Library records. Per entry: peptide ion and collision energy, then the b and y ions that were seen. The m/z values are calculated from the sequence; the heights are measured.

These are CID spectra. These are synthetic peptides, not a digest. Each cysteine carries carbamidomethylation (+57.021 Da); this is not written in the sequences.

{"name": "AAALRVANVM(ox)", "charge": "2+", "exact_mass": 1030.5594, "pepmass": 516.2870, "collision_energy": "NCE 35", "ms2": [[166.05, 240, "y1"], [214.12, 70, "b3"], [265.12, 290, "y2"], [327.20, 40, "b4"], [379.16, 549, "y3"], [384.23, 40, "b8²⁺"], [433.76, 70, "b9²⁺"], [445.25, 230, "y8²⁺"], [450.20, 190, "y4"], [480.77, 20, "y9²⁺"], [483.30, 220, "b5"], [549.27, 160, "y5"], [582.37, 160, "b6"], [653.41, 999, "b7"], [705.37, 130, "y6"], [767.45, 519, "b8"], [818.46, 70, "y7"], [866.52, 679, "b9"], [889.49, 70, "y8"]]}

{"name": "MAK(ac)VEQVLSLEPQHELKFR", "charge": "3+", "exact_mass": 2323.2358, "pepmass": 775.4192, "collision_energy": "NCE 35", "ms2": [[322.19, 10, "y2"], [373.19, 290, "b3"], [415.24, 20, "y6²⁺"], [472.26, 50, "b4"], [527.79, 90, "y8²⁺"], [563.37, 20, "y4"], [592.31, 40, "y9²⁺"], [601.30, 20, "b5"], [648.86, 40, "y10²⁺"], [692.41, 140, "y5"], [729.36, 30, "b6"], [748.91, 200, "y12²⁺"], [798.45, 110, "y13²⁺"], [828.43, 40, "b7"], [829.47, 30, "y6"], [862.48, 160, "y14²⁺"], [927.00, 809, "y15²⁺"], [941.51, 30, "b8"], [976.53, 999, "y16²⁺"], [1054.58, 60, "y8"], [1061.59, 360, "y17²⁺"], [1097.10, 140, "y18²⁺"], [1183.62, 10, "y9"]]}

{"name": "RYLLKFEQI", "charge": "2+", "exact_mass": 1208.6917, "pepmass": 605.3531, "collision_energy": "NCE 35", "ms2": [[260.16, 150, "y2"], [320.17, 50, "b2"], [389.20, 50, "y3"], [411.26, 50, "b6²⁺"], [433.26, 250, "b3"], [445.77, 20, "y7²⁺"], [475.78, 150, "b7²⁺"], [527.30, 20, "y8²⁺"], [536.27, 130, "y4"], [539.81, 370, "b8²⁺"], [546.34, 999, "b4"], [664.37, 210, "y5"], [674.43, 899, "b5"], [777.45, 90, "y6"], [821.50, 370, "b6"], [890.53, 30, "y7"], [950.55, 769, "b7"], [1053.60, 70, "y8"], [1078.60, 10, "b8"]]}